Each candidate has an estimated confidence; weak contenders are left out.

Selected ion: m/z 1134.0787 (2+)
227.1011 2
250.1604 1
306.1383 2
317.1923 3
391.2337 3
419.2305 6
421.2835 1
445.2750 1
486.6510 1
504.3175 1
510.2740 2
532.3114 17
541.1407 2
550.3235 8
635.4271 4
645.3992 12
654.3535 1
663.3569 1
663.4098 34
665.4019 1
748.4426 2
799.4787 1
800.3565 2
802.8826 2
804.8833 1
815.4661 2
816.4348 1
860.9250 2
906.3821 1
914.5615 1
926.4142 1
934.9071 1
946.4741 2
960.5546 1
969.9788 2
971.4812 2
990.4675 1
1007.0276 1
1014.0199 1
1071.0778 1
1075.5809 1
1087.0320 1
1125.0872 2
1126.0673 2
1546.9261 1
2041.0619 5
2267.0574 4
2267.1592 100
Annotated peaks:
- y3 +AAR, 317.1923
- y7, 816.4348
- y15++, 802.8826
- y19, 2041.0619
- b2 +EP, 227.1011
- b5 +PIL, 550.3235
- b6 +L, 663.4098
- b4-H2O, 419.2305
- b5-H2O, 532.3114
- b6-H2O, 645.3992
- b8-H2O, 799.4787
- prec-H2O++, 1125.0872
- prec, 2267.1592
- int. PPIL, 421.2835
Rank 1: EPPILLPGAADFTEEQIEAAR
Match confidence: 90%
Molecular formula: C101H159N25O34; Precursor error: -2.3 ppm; Share of listed intensity explained: 78%; Backbone bonds with an ion: 5 of 20; Source protein: Probable GTP-binding protein EngB (engB, B8H1E7); Position in protein: 10-30; Residues whose order the peaks leave open: E1-P2, P3-L5, P7-E14, E15-E18, A19-R21

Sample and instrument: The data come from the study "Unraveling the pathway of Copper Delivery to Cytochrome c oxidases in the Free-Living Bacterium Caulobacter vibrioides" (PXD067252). Sample from Caulobacter vibrioides NA1000. The peptides come from proteins digested with trypsin. Tandem mass spectra were obtained on timsTOF Pro.